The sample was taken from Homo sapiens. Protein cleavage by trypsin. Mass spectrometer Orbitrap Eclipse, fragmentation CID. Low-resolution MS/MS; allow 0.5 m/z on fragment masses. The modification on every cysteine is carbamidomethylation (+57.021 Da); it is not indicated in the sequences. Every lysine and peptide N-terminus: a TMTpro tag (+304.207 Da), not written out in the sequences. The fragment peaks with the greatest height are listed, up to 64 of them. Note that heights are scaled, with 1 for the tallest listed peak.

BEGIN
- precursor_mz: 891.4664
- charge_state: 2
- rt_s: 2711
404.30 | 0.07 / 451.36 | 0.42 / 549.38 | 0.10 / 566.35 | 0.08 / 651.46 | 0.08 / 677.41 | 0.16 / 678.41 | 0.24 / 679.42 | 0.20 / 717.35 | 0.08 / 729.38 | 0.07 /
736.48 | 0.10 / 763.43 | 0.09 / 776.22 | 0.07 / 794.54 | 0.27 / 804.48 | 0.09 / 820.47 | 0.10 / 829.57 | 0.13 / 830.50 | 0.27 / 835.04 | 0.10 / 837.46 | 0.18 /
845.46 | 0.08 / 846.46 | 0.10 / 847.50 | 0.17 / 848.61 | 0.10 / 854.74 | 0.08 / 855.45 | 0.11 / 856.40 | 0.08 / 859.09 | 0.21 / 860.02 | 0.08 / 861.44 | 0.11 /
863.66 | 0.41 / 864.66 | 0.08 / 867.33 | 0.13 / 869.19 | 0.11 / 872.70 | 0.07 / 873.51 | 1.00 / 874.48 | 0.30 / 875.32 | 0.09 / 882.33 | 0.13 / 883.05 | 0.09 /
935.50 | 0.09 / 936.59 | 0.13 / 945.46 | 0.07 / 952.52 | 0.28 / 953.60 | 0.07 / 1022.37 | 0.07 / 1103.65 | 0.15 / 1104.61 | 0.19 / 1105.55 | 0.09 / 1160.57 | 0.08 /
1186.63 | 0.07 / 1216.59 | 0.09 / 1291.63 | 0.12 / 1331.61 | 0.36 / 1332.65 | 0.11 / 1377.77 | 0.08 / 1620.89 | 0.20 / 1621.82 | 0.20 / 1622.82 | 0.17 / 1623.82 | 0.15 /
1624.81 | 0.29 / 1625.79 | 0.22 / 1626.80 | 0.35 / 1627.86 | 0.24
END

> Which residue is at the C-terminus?
Lysine (K)

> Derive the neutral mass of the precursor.
The m/z less the proton mass (1.00728), all multiplied by 2, is 1780.918 Da.

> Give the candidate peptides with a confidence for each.
SVMNTDTYDK
Posterior probability: 99%

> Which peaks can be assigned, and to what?
451.36: y1
549.38: y2-17
566.35: y2
729.38: y3
736.48: b4
820.47: b5-17
830.50: y4
837.46: b5
882.33: prec-18^2
935.50: b6-17
945.46: y5
952.52: b6
953.60: b6+i
1160.57: y7
1216.59: b8
1291.63: y8
1331.61: b9
1332.65: b9+i

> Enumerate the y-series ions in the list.
y1, y2, y3, y4, y5, y7 and y8.